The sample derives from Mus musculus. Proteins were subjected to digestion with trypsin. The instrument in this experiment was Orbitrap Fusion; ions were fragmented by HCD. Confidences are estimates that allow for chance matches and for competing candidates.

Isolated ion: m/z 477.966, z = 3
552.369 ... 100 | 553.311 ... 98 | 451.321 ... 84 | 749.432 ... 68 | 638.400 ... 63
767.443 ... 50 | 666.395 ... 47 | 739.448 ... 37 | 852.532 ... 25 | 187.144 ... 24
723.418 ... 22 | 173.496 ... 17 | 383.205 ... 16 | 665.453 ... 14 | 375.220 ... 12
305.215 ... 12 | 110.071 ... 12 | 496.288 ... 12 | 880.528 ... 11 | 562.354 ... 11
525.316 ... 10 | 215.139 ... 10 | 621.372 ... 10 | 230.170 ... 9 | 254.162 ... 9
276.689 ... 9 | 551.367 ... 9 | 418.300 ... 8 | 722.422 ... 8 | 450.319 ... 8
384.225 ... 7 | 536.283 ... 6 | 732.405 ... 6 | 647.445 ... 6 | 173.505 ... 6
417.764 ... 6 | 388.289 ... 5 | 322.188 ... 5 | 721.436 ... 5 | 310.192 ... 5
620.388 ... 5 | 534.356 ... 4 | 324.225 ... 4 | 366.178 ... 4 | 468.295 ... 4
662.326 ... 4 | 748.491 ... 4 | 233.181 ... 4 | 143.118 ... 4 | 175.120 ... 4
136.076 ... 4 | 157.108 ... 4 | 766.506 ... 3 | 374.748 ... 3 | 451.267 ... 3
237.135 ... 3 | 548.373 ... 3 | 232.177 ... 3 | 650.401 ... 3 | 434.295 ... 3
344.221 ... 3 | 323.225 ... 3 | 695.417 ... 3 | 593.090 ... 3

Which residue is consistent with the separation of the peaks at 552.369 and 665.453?
Observed 113.084, residue mass 113.084, matched to leucine or isoleucine (L/I).

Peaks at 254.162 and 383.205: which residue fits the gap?
The interval measures 129.043 and matches glutamate (E), residue mass 129.043.

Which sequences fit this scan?
  RPELGITLTK[TMTpro], 0.99

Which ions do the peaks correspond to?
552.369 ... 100 [y2] | 553.311 ... 98 [b5] | 451.321 ... 84 [y1] | 749.432 ... 68 [b7-H2O] | 638.400 ... 63 [y9^2]
767.443 ... 50 [b7] | 666.395 ... 47 [b6] | 739.448 ... 37 [a7] | 852.532 ... 25 [a8] | 187.144 ... 24 [int IT-CO]
723.418 ... 22 [unknown] | 173.496 ... 17 [unknown] | 383.205 ... 16 [b3] | 665.453 ... 14 [y3] | 375.220 ... 12 [b7-H2O^2]
305.215 ... 12 [intact tag] | 110.071 ... 12 [unknown] | 496.288 ... 12 [b4] | 880.528 ... 11 [b8] | 562.354 ... 11 [unknown]
525.316 ... 10 [a5] | 215.139 ... 10 [int IT] | 621.372 ... 10 [unknown] | 230.170 ... 9 [unknown] | 254.162 ... 9 [b2]
276.689 ... 9 [y2^2] | 551.367 ... 9 [unknown] | 418.300 ... 8 [unknown] | 722.422 ... 8 [unknown] | 450.319 ... 8 [unknown]
384.225 ... 7 [b7^2] | 536.283 ... 6 [b5-NH3] | 732.405 ... 6 [unknown] | 647.445 ... 6 [y3-H2O] | 173.505 ... 6 [unknown]
417.764 ... 6 [unknown] | 388.289 ... 5 [unknown] | 322.188 ... 5 [unknown] | 721.436 ... 5 [unknown] | 310.192 ... 5 [unknown]
620.388 ... 5 [unknown] | 534.356 ... 4 [y2-H2O] | 324.225 ... 4 [y3-H2O^2] | 366.178 ... 4 [b3-NH3] | 468.295 ... 4 [a4]
662.326 ... 4 [unknown] | 748.491 ... 4 [y4-H2O] | 233.181 ... 4 [unknown] | 143.118 ... 4 [unknown] | 175.120 ... 4 [unknown]
136.076 ... 4 [unknown] | 157.108 ... 4 [unknown] | 766.506 ... 3 [y4] | 374.748 ... 3 [y4-H2O^2] | 451.267 ... 3 [unknown]
237.135 ... 3 [b2-NH3] | 548.373 ... 3 [unknown] | 232.177 ... 3 [unknown] | 650.401 ... 3 [unknown] | 434.295 ... 3 [y1-NH3]
344.221 ... 3 [unknown] | 323.225 ... 3 [unknown] | 695.417 ... 3 [unknown] | 593.090 ... 3 [unknown]

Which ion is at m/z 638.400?
For m/z 638.400, the assignment is y9^2: the last 9 residues (PELGITLTK), charge 2+.